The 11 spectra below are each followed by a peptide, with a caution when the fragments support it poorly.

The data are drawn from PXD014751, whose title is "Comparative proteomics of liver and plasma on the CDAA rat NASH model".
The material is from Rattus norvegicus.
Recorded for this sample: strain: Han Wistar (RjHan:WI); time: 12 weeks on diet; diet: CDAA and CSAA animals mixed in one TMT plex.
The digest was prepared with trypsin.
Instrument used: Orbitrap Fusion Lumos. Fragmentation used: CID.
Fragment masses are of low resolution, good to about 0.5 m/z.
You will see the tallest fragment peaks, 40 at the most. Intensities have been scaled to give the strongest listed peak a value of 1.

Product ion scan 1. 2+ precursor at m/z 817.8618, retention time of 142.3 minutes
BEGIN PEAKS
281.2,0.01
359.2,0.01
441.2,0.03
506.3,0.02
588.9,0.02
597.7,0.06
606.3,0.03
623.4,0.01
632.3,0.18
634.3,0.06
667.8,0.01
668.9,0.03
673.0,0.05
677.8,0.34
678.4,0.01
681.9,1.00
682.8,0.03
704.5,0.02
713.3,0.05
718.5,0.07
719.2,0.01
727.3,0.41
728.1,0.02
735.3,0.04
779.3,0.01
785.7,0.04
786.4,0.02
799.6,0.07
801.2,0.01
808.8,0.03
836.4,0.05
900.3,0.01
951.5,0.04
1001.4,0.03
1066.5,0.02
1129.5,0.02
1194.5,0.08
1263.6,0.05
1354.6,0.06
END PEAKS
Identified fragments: {"y2 +VY": 281.2, "y3 +C(cam)": 441.2, "y8": 1001.4, "b1 +(tmt)-E": 359.2, "b2 +F": 506.3, "b3 +Q": 634.3, "b4 +T": 735.3, "b5 +T": 836.4, "b6 +D": 951.5, "b7 +D": 1066.5, "b8 +Q": 1194.5, "b9 +C(cam)": 1354.6, "b4-NH3": 718.5, "a3": 606.3, "parent-H2O²⁺": 808.8}
First choice: (tmt)-EFQTTDDQC(cam)VY
Estimated confidence: 0.99
Observed mass: 1633.709 Da

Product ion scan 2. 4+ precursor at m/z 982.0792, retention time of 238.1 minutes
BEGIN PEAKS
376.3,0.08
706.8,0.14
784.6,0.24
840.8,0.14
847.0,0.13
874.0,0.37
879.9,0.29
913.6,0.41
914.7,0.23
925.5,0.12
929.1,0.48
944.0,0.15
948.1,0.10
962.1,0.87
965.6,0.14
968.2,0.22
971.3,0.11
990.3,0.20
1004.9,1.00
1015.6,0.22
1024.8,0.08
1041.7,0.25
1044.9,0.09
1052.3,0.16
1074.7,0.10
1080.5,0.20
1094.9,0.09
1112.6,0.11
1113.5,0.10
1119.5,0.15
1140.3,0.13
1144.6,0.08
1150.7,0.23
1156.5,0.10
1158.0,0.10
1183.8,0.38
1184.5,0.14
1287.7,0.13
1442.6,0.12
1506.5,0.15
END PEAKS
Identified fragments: {"y1 +K(tmt)": 376.3, "y6": 913.6, "y7 +Q": 1041.7, "y9 +FV": 1287.7, "y14²⁺": 874.0, "b17²⁺": 1183.8, "b19³⁺ +AT": 847.0, "b20³⁺ +V": 879.9, "b22²⁺ +FV": 1442.6, "b22³⁺": 962.1, "b23²⁺ +Q": 1506.5, "b23³⁺": 1004.9, "b25³⁺ +PL": 1074.7, "b27³⁺ +DL": 1150.7, "b21³⁺ or y16-H2O²⁺": 929.1, "y6 isotope": 914.7}
First choice: (tmt)-TSPK(tmt)SVK(tmt)FLFGGLAGMGATVFVQPLDLVK(tmt) via the M+1 peak
Estimated confidence: 0.80
Runners-up: (tmt)-TSPK(tmt)SVK(tmt)FLFGGLAGMGATVFVQ(deam)PLDLVK(tmt) (confidence 0.05)
Observed mass: 3924.288 Da (M+1 peak)

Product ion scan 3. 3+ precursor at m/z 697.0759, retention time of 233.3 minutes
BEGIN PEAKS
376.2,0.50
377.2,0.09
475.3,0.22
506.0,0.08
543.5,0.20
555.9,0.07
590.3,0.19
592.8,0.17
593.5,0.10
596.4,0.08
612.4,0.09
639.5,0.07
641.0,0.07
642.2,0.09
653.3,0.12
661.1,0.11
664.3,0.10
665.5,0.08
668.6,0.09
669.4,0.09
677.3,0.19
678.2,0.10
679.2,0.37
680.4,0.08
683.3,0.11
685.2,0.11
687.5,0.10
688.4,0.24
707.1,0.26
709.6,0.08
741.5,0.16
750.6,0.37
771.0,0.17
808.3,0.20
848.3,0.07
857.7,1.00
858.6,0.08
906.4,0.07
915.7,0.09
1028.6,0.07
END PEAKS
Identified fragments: {"y1 +K(tmt)": 376.2, "y2 +V": 475.3, "y3 +D": 590.3, "y4 +S": 677.3, "b8": 1028.6, "b9²⁺ +G": 543.5, "b10²⁺ +V": 592.8, "b12²⁺ +DL": 707.1, "b13²⁺ +S": 750.6, "b15²⁺ +DV": 857.7, "b8-H2O²⁺": 506.0, "b13-H2O²⁺ or b5": 741.5, "b14²⁺ or y14-H2O²⁺": 808.3, "y1 isotope": 377.2, "y4 isotope": 678.2}
First choice: (tmt)-IIADVSSLGVDLSDVK(tmt)
Estimated confidence: 0.99
Observed mass: 2088.206 Da

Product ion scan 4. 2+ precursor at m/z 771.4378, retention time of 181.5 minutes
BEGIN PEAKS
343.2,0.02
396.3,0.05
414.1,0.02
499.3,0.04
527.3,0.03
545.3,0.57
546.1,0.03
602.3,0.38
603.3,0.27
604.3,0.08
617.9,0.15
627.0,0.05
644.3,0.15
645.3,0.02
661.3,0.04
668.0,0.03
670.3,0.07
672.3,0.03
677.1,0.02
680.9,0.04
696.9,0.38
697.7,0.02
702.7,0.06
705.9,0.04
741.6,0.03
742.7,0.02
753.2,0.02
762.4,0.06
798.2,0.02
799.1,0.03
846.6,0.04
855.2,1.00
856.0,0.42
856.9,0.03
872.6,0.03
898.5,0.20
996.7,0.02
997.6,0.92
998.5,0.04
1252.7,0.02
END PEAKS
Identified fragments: {"y6": 545.3, "y7 +V": 644.3, "y9 +EV": 872.6, "b4": 670.3, "b6 +EV": 898.5, "b7 +V": 997.6, "b10 +PSA": 1252.7, "y4-H2O": 343.2, "y6-H2O": 527.3, "parent-H2O²⁺": 762.4, "y6 isotope": 546.1, "y7 isotope": 645.3, "b7 isotope": 998.5}
First choice: (tmt)-QAQIEVVPSASAL
Estimated confidence: 0.90
Observed mass: 1540.861 Da

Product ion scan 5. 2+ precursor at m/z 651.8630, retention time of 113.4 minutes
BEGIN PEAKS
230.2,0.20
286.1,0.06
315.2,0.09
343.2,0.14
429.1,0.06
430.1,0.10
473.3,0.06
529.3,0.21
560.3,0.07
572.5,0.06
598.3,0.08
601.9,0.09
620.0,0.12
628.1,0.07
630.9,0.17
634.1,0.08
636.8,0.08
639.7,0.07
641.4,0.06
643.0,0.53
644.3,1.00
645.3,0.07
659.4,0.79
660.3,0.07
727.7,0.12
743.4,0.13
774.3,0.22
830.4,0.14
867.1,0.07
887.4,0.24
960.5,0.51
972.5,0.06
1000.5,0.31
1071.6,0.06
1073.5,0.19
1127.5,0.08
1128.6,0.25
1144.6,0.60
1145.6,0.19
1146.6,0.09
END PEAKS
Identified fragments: {"y4": 473.3, "y5 +S": 560.3, "y6 +V": 659.4, "y7 +D": 774.3, "y9 +GE": 960.5, "b1 +(tmt)-I": 343.2, "b3 +GE": 529.3, "b4 +D": 644.3, "b5 +V": 743.4, "b6 +S": 830.4, "b7 +G": 887.4, "b8 +L": 1000.5, "b9 +Q": 1128.6, "y2-NH3": 286.1, "y6-H2O": 641.4, "a1": 315.2, "a8": 972.5, "parent-H2O²⁺": 643.0, "b4 isotope": 645.3, "y6 isotope": 660.3}
First choice: (tmt)-IGEDVSGLQR
Estimated confidence: 0.99
Observed mass: 1301.711 Da

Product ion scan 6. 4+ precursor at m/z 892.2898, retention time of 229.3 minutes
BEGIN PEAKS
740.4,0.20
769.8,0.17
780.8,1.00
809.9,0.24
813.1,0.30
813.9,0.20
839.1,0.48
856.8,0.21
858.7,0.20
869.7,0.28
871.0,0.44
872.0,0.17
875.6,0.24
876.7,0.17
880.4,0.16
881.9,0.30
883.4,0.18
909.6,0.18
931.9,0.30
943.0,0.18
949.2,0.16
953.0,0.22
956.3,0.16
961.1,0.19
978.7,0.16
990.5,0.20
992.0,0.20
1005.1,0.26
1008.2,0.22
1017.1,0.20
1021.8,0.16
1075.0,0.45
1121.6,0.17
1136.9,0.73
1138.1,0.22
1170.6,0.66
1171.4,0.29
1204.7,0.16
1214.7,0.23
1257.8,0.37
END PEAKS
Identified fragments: {"y7": 1204.7, "y12²⁺": 1017.1, "y15²⁺ +PPL": 1170.6, "y15³⁺": 780.8, "y23³⁺": 1075.0, "b4": 740.4, "b8-H2O or y14²⁺": 1121.6}
First choice: (tmt)-NPLWVNVSSPPLLK(tmt)DELLTSLGK(tmt)K(tmt) via the M+1 peak
Estimated confidence: 0.20
Runners-up: (tmt)-NPLWVN(deam)VSSPPLLK(tmt)DELLTSLGK(tmt)K(tmt) (confidence 0.05)
Observed mass: 3565.130 Da (M+1 peak)

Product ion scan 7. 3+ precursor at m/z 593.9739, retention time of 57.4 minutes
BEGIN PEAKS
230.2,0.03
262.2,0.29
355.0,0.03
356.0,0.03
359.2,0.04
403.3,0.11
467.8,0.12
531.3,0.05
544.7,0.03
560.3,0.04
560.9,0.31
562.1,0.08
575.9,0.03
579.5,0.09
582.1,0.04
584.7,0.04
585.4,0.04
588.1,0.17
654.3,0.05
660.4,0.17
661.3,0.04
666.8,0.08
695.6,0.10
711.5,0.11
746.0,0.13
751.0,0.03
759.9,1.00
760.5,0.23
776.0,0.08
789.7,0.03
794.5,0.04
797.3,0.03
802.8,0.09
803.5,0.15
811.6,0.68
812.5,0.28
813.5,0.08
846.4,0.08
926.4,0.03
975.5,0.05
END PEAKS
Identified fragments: {"y2 +SR": 262.2, "y5²⁺ +K(tmt)GE": 403.3, "y6²⁺ +E": 467.8, "y8²⁺ +GE": 560.9, "y11²⁺ +TAE": 711.5, "b1 +(tmt)-E": 359.2, "b3 +TA": 531.3, "b4 +E": 660.4, "b6 +GE": 846.4, "b7 +E": 975.5, "b8²⁺ +K(tmt)": 666.8, "b9²⁺ +G": 695.6, "b10²⁺ +E": 759.9, "b11²⁺ +S": 803.5, "b10-H2O²⁺": 751.0, "b11-H2O²⁺": 794.5, "parent-H2O³⁺": 588.1, "b4 isotope": 661.3}
First choice: (tmt)-ETAEGEEK(tmt)GESR
Estimated confidence: 0.99
Observed mass: 1778.900 Da

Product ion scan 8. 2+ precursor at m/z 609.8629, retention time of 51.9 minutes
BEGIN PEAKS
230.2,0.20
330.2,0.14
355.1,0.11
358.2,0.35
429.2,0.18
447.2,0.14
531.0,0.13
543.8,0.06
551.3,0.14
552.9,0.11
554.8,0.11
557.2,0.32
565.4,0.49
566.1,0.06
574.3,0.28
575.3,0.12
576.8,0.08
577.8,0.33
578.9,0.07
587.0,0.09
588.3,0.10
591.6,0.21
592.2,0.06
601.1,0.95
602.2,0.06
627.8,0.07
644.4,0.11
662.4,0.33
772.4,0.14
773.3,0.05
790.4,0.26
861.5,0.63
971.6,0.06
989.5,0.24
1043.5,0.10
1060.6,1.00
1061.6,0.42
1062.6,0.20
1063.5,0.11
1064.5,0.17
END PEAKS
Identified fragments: {"y2 +AK(tmt)": 447.2, "y3 +Q": 575.3, "y4 +S": 662.4, "y5 +Q": 790.4, "y6 +A": 861.5, "b1 +(tmt)-Q": 358.2, "b2 +A": 429.2, "b3 +Q": 557.2, "b5 +SQ": 772.4, "a1": 330.2, "b4 or y4-H2O": 644.4, "parent-H2O²⁺": 601.1, "b5 isotope": 773.3}
First choice: (tmt)-QAQSQAK(tmt)
Estimated confidence: 0.99
Observed mass: 1217.711 Da

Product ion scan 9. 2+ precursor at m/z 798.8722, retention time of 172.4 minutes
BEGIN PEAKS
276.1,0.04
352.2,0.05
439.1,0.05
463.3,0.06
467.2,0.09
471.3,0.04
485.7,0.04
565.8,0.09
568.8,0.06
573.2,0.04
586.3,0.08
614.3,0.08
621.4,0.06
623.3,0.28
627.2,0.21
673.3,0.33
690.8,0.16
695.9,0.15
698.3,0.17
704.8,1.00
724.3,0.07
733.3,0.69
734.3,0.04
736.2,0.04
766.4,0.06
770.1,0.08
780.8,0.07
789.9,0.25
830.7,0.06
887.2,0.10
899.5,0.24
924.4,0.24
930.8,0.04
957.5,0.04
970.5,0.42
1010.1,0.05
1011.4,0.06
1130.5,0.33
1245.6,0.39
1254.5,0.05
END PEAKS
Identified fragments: {"y3 +YGL": 352.2, "y4 +D": 467.2, "y5 +C(cam)": 627.2, "y6 +A": 698.3, "y8 +PE": 924.4, "y9 +S": 1011.4, "y11 +QD": 1254.5, "b2 +(tmt)-LQ": 471.3, "b3 +D": 586.3, "b4 +S": 673.3, "b6 +PE": 899.5, "b7 +A": 970.5, "b8 +C(cam)": 1130.5, "b9 +D": 1245.6, "parent-H2O²⁺": 789.9}
First choice: (tmt)-LQDSPEAC(cam)DYGL
Estimated confidence: 0.99
Observed mass: 1595.730 Da

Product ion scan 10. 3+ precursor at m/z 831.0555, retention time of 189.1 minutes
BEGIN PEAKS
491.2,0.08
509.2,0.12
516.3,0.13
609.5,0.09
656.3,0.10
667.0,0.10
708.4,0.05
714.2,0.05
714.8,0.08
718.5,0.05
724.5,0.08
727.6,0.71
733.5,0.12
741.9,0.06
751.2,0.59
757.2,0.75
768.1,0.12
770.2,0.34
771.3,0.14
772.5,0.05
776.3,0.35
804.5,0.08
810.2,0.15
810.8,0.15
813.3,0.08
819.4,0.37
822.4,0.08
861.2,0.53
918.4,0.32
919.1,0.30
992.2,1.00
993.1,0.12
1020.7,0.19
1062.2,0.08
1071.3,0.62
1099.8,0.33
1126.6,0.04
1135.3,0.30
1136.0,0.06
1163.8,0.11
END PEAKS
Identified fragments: {"y6": 509.2, "y7 +F": 656.3, "b5²⁺": 516.3, "b7²⁺ +GE": 609.5, "b8²⁺ +D": 667.0, "b9²⁺ +D": 724.5, "b10²⁺ +S": 768.1, "b11²⁺ +W": 861.2, "b12²⁺ +D": 918.4, "b13²⁺ +F": 992.2, "b14²⁺ +G": 1020.7, "b15²⁺ +T": 1071.3, "b16²⁺ +G": 1099.8, "b17²⁺ +A": 1135.3, "b18²⁺ +G": 1163.8, "y6-H2O": 491.2, "b15-H2O²⁺": 1062.2}
First choice: (tmt)-GC(cam)NIK(tmt)GEDDSWDFGTGAGF
Estimated confidence: 0.99
Observed mass: 2490.145 Da

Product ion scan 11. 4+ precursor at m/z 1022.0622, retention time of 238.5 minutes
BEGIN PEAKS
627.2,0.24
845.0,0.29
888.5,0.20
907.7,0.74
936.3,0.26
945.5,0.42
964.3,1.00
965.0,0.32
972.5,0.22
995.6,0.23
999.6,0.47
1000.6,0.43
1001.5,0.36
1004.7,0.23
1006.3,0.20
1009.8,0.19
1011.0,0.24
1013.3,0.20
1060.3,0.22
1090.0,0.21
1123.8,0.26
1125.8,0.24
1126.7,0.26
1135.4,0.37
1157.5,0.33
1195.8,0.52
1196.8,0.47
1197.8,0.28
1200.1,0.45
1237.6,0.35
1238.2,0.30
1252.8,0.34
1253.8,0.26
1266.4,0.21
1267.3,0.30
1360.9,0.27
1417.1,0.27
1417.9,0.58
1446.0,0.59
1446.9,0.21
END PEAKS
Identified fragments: no assignments
First choice: no reliable match
Observed mass: 4084.220 Da